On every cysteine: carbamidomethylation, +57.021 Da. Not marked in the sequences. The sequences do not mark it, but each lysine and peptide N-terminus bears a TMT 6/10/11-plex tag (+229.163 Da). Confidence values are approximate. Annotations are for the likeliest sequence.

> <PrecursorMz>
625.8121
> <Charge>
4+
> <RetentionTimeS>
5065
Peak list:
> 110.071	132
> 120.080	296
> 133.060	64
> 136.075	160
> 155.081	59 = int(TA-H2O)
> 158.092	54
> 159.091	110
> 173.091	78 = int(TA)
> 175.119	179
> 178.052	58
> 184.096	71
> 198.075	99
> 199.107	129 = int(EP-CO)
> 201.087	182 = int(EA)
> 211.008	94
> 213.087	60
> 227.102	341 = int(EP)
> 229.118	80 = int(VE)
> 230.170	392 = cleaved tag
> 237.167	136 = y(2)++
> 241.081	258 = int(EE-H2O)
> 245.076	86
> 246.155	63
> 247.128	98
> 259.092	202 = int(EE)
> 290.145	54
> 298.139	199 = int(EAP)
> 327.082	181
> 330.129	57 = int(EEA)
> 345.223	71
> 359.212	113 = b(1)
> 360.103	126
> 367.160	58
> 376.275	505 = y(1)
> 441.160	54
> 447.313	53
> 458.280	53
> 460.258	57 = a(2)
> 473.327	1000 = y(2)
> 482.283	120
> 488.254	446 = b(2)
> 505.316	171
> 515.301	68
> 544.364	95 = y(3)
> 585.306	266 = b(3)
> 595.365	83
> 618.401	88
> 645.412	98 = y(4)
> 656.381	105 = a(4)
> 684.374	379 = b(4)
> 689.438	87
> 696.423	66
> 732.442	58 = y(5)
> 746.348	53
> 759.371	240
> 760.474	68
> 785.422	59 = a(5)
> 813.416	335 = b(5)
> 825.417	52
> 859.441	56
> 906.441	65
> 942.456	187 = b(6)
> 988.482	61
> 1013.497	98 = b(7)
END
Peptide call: EEPVEEAEEEAPEASTAPK (secure, 99%)
Elemental formula: C101[13C]8H172N22[15N]2O42 | Calculated monoisotopic mass: 2499.2270 Da | Mass error: -3.1 ppm | Matched intensity: 62% | Bond coverage: 12 of 18 | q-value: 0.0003 | Organism: Homo sapiens | Order taken from the database: E8-A14

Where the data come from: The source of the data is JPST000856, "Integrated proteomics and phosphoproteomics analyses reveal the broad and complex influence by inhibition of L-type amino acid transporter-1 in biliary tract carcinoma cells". The analysed material came from Homo sapiens. Conditions of this sample: strain: KKU-213; material: biliary tract cancer cells; extract: whole proteome. Enzymatic digestion was performed using trypsin. MS instrument: Q Exactive.